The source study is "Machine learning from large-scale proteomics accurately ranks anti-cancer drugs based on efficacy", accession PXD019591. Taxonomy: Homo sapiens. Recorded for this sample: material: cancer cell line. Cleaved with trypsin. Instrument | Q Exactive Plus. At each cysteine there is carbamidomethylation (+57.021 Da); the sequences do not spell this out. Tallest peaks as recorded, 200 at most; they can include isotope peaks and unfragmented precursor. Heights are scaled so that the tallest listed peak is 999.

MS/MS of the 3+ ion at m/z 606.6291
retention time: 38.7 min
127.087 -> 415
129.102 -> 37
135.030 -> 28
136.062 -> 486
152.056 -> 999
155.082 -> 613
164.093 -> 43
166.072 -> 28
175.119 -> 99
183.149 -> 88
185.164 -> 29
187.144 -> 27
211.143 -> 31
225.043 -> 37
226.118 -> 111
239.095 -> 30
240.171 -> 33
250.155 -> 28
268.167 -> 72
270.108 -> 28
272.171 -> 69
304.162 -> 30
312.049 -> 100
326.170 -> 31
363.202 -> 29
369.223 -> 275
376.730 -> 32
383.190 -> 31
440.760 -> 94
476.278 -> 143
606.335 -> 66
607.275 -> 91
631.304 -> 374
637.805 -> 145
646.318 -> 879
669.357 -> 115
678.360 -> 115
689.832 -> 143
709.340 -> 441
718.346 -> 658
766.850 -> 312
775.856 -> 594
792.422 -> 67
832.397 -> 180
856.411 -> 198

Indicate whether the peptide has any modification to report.
Yes. Modification(s): phosphorylation on Y8.

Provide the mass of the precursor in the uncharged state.
A neutral mass of 1816.865 Da follows from (m/z − 1.00728) × 3.

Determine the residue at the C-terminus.
The residue is arginine (R).

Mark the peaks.
175.119  y1 +R
272.171  y2 +P
369.223  y3 +P
376.730  y6^2+ +VQR
440.760  y7^2+ +Q
476.278  y8^2+ +A
646.318  y10^2+ +PY(+79.97)
689.832  y11^2+ +S
718.346  y12^2+ +G
775.856  y13^2+ +D
832.397  y14^2+ +L
155.082  b2 +GP
268.167  b3 +L
383.190  b4 +D
637.805  y10-NH3^2+
709.340  y12-H2O^2+
766.850  y13-H2O^2+
250.155  b3-H2O
127.087  a2
240.171  a3
183.149  int(PL-CO)
211.143  int(PL)
326.170  int(PLD)

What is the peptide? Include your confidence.
GPLDGSPY(+79.97)AQVQRPPR
Certainty: very likely